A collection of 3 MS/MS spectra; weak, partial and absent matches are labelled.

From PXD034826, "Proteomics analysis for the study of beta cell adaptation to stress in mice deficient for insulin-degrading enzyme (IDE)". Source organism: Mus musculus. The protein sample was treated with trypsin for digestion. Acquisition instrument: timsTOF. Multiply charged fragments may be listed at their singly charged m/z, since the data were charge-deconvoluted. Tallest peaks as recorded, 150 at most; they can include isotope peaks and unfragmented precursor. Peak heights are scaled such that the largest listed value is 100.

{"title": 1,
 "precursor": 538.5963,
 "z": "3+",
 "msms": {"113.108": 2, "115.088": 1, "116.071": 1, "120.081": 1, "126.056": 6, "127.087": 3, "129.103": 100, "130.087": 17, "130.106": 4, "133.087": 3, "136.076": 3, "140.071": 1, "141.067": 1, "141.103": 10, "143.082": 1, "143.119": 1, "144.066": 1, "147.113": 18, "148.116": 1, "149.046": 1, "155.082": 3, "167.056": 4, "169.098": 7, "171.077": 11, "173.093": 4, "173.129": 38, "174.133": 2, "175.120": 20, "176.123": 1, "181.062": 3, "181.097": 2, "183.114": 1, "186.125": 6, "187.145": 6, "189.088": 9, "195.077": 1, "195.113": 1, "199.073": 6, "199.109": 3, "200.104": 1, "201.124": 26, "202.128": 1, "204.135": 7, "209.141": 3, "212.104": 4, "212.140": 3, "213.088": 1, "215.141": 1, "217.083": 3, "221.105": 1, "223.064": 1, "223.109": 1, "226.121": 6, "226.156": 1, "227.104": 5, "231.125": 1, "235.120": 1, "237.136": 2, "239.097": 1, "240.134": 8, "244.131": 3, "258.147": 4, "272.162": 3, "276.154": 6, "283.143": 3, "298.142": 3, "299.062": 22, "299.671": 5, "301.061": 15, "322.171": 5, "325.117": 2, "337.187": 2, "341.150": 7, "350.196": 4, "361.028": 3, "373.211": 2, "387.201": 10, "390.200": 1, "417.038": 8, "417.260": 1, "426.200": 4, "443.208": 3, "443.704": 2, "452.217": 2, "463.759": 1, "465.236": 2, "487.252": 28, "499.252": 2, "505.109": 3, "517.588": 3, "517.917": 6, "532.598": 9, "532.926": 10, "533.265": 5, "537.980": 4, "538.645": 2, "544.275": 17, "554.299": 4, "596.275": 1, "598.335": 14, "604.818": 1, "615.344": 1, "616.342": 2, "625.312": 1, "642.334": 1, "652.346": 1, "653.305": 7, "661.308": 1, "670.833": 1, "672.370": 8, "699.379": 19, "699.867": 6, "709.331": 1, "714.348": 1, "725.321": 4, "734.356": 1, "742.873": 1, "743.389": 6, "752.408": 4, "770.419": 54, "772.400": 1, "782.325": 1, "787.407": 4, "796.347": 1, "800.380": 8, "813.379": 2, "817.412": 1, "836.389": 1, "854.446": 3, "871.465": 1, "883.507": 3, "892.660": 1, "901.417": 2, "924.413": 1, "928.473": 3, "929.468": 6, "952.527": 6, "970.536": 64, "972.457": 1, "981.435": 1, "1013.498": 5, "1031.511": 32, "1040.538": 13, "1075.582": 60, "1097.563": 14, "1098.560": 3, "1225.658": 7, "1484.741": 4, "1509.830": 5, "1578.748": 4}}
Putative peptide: ESGDKPEAQK[Carbamidomethyl]PNEK
Chance of being right: 70%
Runners-up: something unlisted, probability 30%
Annotated peaks:
mz,ion
147.11,y1
276.15,y2
390.20,y3
487.25,y4
244.13,y4++
672.37,y5
871.47,y7
1097.56,y9
1225.66,y10
1484.74,y13
742.87,y13++
217.08,b2
129.10,y1-H2O
130.09,y1-NH3
258.15,y2-H2O
854.45,y7-NH3
604.82,y10-NH3++
199.07,b2-H2O
596.28,b6-H2O
796.35,b8-H2O
924.41,b9-H2O
661.31,b12-NH3++
189.09,a2
532.60,p-H2O+++
532.93,p-NH3+++
130.11,y1-H2O iso1
148.12,y1 iso1
533.27,p-NH3+++ iso1
1098.56,y9 iso1

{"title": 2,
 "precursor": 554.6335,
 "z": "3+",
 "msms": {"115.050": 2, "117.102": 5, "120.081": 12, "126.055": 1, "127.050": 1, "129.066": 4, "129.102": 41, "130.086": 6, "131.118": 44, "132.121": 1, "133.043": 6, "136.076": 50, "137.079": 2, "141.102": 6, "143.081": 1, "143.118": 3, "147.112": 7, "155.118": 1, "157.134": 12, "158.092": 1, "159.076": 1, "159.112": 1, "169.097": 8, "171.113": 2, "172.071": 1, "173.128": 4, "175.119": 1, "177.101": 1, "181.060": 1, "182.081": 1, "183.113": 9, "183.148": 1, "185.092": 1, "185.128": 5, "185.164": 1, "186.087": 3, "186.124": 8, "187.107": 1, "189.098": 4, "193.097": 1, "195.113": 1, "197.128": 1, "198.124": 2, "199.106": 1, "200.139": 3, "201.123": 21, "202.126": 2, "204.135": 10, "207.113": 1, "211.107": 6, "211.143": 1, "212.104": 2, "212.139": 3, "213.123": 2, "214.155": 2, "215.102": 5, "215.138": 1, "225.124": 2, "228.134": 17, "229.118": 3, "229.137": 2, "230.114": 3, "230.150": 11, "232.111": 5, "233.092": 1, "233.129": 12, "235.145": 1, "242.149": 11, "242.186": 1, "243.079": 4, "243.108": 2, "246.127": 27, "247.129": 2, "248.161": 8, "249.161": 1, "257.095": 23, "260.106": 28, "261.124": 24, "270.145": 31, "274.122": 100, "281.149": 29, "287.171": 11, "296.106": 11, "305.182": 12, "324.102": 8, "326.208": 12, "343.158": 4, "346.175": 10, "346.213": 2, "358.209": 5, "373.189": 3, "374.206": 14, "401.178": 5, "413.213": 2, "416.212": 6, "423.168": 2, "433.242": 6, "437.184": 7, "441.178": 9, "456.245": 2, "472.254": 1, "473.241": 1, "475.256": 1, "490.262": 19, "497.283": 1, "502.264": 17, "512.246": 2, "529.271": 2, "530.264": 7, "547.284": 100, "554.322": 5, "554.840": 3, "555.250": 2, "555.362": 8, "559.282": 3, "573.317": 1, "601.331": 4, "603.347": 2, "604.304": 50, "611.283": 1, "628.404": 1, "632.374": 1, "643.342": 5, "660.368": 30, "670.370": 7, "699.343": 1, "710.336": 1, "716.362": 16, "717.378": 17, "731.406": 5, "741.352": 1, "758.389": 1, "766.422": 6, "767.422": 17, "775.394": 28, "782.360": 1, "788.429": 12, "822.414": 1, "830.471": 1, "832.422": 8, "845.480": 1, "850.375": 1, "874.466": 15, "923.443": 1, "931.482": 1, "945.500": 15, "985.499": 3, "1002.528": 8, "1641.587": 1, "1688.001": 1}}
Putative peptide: no peptide assigned

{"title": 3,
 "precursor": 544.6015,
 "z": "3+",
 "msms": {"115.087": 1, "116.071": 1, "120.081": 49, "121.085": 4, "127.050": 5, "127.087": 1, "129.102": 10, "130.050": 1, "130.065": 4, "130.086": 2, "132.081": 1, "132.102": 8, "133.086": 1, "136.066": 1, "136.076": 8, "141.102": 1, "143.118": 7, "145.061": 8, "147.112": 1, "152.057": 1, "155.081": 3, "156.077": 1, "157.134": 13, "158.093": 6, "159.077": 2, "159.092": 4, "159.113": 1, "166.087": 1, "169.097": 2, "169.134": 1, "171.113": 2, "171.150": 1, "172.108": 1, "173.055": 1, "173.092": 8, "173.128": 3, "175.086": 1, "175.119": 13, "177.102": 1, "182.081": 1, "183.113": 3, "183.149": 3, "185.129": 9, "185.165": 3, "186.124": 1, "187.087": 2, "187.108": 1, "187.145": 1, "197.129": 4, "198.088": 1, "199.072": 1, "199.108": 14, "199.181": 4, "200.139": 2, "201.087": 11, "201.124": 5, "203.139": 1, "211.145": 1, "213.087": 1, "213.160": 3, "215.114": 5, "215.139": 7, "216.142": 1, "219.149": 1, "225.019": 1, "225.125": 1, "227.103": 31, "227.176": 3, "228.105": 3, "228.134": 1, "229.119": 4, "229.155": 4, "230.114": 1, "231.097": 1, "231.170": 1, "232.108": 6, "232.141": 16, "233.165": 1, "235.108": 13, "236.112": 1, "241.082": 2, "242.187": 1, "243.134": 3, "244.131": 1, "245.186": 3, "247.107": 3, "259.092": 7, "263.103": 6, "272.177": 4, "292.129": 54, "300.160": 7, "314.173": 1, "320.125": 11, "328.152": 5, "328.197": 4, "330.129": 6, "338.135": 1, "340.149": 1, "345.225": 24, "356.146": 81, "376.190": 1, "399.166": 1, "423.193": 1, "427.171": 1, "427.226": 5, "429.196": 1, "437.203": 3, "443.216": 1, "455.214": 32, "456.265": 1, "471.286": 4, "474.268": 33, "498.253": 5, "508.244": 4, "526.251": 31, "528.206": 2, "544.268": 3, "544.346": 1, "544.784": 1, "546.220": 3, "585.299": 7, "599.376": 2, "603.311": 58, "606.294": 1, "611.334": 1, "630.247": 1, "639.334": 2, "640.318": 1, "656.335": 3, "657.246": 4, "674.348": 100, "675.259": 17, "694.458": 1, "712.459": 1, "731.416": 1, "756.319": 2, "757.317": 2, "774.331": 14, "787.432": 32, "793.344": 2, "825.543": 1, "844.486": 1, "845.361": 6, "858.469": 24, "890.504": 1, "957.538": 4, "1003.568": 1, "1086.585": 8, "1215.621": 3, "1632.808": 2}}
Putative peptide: [Carbamidomethyl]-DFPEEVAIAEELGR
Chance of being right: 60%
Runners-up: D[Carbamidomethyl]FPEEVAIAEELGR, probability 5%; something unlisted, probability 35%
Annotated peaks (first sequence):
mz,ion
175.12,y1
232.14,y2
345.23,y3
474.27,y4
603.31,y5
674.35,y6
787.43,y7
858.47,y8
957.54,y9
1086.59,y10
1215.62,y11
173.06,b1
320.13,b2
546.22,b4
675.26,b5
774.33,b6
845.36,b7
158.09,y1-NH3
215.11,y2-NH3
328.20,y3-NH3
585.30,y5-H2O
656.34,y6-H2O
399.17,b3-H2O
528.21,b4-H2O
657.25,b5-H2O
756.32,b6-H2O
145.06,a1
292.13,a2
143.12,VA-CO internal
157.13,AI-CO internal
171.11,VA internal
173.09,AE-CO internal
185.13,AI internal
199.11,PE-CO internal
201.09,AE internal
201.12,EV-CO internal
215.14,EL-CO internal
225.13,EL-H2O internal
227.10,PE internal
229.12,EV internal
231.10,EE-CO internal
241.08,EE-H2O internal
243.13,EL internal
259.09,EE internal
314.17,IAE internal
330.13,AEE internal
338.14,PEE-H2O internal
356.15,PEE internal
429.20,EEVA internal
443.22,IAEE internal
455.21,PEEV internal
526.25,PEEVA internal
639.33,PEEVAI internal
120.08,F immonium
121.09,F immonium iso1
216.14,EL-CO internal iso1
228.11,PE internal iso1